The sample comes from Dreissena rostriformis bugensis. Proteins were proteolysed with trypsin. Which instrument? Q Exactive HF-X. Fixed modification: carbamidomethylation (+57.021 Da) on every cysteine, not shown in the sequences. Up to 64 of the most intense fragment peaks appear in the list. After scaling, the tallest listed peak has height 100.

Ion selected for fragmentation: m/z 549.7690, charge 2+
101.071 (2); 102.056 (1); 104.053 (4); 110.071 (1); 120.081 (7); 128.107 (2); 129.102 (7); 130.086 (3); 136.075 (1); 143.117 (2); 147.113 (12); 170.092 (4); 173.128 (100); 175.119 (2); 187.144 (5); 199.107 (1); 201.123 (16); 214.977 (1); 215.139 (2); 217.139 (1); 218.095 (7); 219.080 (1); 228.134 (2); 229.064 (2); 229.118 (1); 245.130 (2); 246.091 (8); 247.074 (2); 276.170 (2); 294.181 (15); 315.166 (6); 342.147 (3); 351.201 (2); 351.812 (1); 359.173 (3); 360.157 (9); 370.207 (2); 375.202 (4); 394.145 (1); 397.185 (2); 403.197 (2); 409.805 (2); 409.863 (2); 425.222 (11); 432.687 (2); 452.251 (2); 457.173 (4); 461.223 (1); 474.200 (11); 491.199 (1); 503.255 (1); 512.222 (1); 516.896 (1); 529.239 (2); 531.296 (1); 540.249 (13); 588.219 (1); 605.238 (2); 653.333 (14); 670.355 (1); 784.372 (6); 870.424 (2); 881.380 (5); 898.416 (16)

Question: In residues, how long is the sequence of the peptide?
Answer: It contains 9 residues.

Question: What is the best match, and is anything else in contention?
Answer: SLNMLDMFK
Confidence: 0.99

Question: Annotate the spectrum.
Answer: 173.128 (a(2)); 898.416 (y(7)); 201.123 (b(2)); 294.181 (y(2)); 653.333 (y(5)); 540.249 (y(4)); 147.113 (y(1)); 425.222 (y(3)); 474.200 (internal NMLD); 360.157 (internal MLD); 246.091 (internal NM); 129.102 (y(1)-H2O); 120.081 (imm. F); 218.095 (internal NM-CO); 784.372 (y(6)); 315.166 (b(3)); 104.053 (imm. M); 130.086 (y(1)-NH3); 359.173 (internal LNM); 276.170 (y(2)-H2O); 228.134 (internal LN); 245.130 (internal ML); 247.074 (internal DM); 229.118 (internal LD); 219.080 (internal DM-CO); 394.145 (internal DMF); 491.199 (internal MLDM); 217.139 (internal ML-CO)

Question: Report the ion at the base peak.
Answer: The ion a(2) accounts for m/z 173.128: the first 2 residues (SL), charge 1+, minus CO.

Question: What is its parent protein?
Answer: Glucose-6-phosphate isomerase (DPMN_173383, A0A9D4E2K9, Dreissena polymorpha), residues 28 to 36.

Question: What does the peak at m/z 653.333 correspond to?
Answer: m/z: 653.333 | Ion: y(5) | Description: the last 5 residues (LDMFK), charge 1+